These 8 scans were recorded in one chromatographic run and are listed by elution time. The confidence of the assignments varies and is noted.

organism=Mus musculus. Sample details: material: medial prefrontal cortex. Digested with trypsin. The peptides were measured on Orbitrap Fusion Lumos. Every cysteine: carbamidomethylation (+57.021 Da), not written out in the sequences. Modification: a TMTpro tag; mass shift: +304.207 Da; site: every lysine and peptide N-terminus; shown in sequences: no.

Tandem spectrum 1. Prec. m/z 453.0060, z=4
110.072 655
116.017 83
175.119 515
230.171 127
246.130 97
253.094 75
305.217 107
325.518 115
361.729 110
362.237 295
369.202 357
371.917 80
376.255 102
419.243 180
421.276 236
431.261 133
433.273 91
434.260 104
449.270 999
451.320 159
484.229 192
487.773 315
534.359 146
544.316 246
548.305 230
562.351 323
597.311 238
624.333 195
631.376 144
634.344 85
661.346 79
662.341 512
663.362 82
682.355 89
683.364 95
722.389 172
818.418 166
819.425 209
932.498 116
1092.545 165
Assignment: GSICLHDKDR
How sure: near certain, 99%
Bonds covered: 8 of 9; Taxon: Mus musculus; Order not fixed by the main ion series: K8-D9
Peak labels:
m/z 449.27: b2
m/z 110.07: immonium H
m/z 175.12: y1
m/z 562.35: b3
m/z 487.77: y5^2
m/z 362.24: b1
m/z 544.32: y6^2
m/z 421.28: a2
m/z 624.33: y7^2
m/z 419.24: y4^2
m/z 722.39: b4
m/z 534.36: a3
m/z 431.26: b2-18
m/z 325.52: y5^3
m/z 361.73: y3^2
m/z 305.22: whole tag
m/z 663.36: int DKD
m/z 253.09: int HD

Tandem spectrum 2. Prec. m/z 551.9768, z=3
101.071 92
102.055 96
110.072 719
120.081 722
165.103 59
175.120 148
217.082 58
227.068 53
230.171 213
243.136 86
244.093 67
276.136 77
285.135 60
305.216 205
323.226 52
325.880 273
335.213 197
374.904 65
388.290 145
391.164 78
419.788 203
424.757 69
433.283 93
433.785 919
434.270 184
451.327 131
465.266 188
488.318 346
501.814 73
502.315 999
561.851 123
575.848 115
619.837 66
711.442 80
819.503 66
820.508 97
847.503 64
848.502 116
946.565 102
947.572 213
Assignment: EKHFQDEL
How sure: likely, 75%
Runners-up: another sequence or form - long shot, 25%
Peak labels:
m/z 502.32: b3^2
m/z 433.79: b2^2
m/z 120.08: immonium F
m/z 110.07: immonium H
m/z 305.22: whole tag
m/z 575.85: b4^2
m/z 102.06: immonium E
m/z 101.07: immonium Q
m/z 243.14: y2-18
m/z 391.16: int FQD
m/z 276.14: int FQ
m/z 244.09: int QD
m/z 285.14: int HF

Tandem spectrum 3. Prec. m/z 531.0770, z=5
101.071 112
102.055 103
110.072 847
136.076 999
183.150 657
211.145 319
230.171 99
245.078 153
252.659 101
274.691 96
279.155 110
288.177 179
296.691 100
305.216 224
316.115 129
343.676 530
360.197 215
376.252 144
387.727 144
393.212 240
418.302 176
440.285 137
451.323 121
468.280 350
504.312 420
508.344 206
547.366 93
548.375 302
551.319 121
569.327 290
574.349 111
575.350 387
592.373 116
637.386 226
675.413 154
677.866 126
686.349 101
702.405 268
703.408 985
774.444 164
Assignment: YTYDEAIHSVAWHHEGK
How sure: very likely, 90%
Bonds covered: 7 of 16; Taxon: Mus musculus; Order not fixed by the main ion series: Y3-H8, S9-H13
Peak labels:
m/z 136.08: immonium Y
m/z 110.07: immonium H
m/z 468.28: b1
m/z 569.33: b2
m/z 637.39: y3
m/z 305.22: whole tag
m/z 508.34: y2
m/z 774.44: y4
m/z 387.73: y4^2
m/z 440.29: a1
m/z 316.12: int DEA
m/z 677.87: y9^2
m/z 451.32: y1
m/z 551.32: b2-18
m/z 102.06: immonium E

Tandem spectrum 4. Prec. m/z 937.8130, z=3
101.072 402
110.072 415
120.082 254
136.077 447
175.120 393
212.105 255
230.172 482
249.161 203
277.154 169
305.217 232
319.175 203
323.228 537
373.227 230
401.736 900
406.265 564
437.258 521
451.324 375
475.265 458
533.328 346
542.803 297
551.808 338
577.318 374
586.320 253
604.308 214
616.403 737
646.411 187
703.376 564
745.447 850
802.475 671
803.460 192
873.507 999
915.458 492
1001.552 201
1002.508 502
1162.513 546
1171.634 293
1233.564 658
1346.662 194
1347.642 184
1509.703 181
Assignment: TPLEGAQTSIYLACSPDVEGVSGR
How sure: near certain, 99%
Bonds covered: 14 of 23; Taxon: Mus musculus; Order not fixed by the main ion series: P2-L3, Q7-I10, Y11-L12, C14-S15, P16-D17, G20-V21, S22-G23
Peak labels:
m/z 873.51: b6
m/z 745.45: b4
m/z 616.40: b3
m/z 802.48: b5
m/z 1233.56: y12
m/z 406.27: b1
m/z 703.38: y7
m/z 1162.51: y11
m/z 915.46: y9
m/z 475.27: y5
m/z 136.08: immonium Y
m/z 101.07: immonium Q
m/z 175.12: y1
m/z 1171.63: b9-18
m/z 305.22: whole tag
m/z 604.31: y6
m/z 249.16: int IY-28
m/z 319.18: y3
m/z 1509.70: y14
m/z 277.15: int IY

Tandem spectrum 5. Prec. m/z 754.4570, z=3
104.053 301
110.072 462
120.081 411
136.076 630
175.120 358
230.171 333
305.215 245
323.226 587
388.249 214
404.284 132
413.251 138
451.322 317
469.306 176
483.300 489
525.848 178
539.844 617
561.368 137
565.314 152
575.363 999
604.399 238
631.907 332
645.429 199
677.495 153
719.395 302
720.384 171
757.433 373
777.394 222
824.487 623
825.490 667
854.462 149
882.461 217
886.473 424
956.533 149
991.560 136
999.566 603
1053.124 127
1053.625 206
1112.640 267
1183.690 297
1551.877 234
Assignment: RINHISSWKAATIR
How sure: toss-up, 60%
Runners-up: another sequence or form - toss-up, 40%
Peak labels:
m/z 575.36: y7^2
m/z 825.49: b4
m/z 110.07: immonium H
m/z 175.12: y1
m/z 1112.64: b7
m/z 413.25: b4^2

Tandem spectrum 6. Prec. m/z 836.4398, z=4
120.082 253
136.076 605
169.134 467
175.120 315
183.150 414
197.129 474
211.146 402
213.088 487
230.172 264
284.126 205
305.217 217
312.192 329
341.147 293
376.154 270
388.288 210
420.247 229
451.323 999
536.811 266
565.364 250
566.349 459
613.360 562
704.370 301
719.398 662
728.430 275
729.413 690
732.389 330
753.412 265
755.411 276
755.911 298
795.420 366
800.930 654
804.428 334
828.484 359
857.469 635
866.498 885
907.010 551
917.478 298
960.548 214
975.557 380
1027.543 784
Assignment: DPVRDFPFELSPEPPEGGPPGPWILHR
How sure: very likely, 90%
Bonds covered: 7 of 26; Taxon: Mus musculus; Order not fixed by the main ion series: P2-E9, L10-S11, P12-E13, P14-G18, P20-H26
Peak labels:
m/z 975.56: y8
m/z 795.42: b11-18^2
m/z 804.43: b11^2
m/z 175.12: y1
m/z 704.37: b9^2
m/z 755.91: y14^2 isotope
m/z 917.48: b13^2
m/z 755.41: y14^2
m/z 536.81: y9^2
m/z 120.08: immonium F
m/z 420.25: b1
m/z 305.22: whole tag

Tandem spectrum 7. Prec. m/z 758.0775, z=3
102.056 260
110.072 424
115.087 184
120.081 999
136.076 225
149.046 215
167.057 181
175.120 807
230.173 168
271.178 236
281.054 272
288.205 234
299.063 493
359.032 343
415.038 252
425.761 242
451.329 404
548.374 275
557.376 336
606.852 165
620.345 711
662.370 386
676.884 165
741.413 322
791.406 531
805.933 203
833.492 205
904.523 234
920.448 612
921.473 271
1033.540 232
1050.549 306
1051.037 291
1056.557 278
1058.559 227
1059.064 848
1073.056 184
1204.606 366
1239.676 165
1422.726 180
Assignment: RLFEAFGNIEECTILR
How sure: near certain, 99%
Bonds covered: 8 of 15; Taxon: Mus musculus; Order not fixed by the main ion series: R1-E4, A5-F6, G7-N8, C12-I14
Peak labels:
m/z 120.08: immonium F
m/z 175.12: y1
m/z 620.35: b8^2
m/z 920.45: y7
m/z 791.41: y6
m/z 662.37: y5
m/z 1204.61: y10
m/z 557.38: b2-17
m/z 741.41: b10^2
m/z 102.06: immonium E
m/z 425.76: b4^2
m/z 271.18: y2-17
m/z 288.21: y2
m/z 904.52: b5-17
m/z 1033.54: y8
m/z 833.49: b4-17
m/z 805.93: b11^2
m/z 1422.73: y12
m/z 1239.68: b8
m/z 676.88: b9^2

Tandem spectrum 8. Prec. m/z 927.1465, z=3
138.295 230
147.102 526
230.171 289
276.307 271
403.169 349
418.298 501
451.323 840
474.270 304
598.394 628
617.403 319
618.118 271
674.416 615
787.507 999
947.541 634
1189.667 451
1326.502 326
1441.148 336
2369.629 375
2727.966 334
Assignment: LAQGICLELSEASSCEEFK
How sure: very likely, 90%
Bonds covered: 8 of 18; Taxon: Mus musculus; Order not fixed by the main ion series: A2-Q3, L7-E8, L9-E17
Peak labels:
m/z 787.51: b5
m/z 451.32: y1
m/z 947.54: b6
m/z 598.39: y2
m/z 674.42: b4
m/z 418.30: b1
m/z 1189.67: b8
m/z 403.17: int CLE
m/z 617.40: b3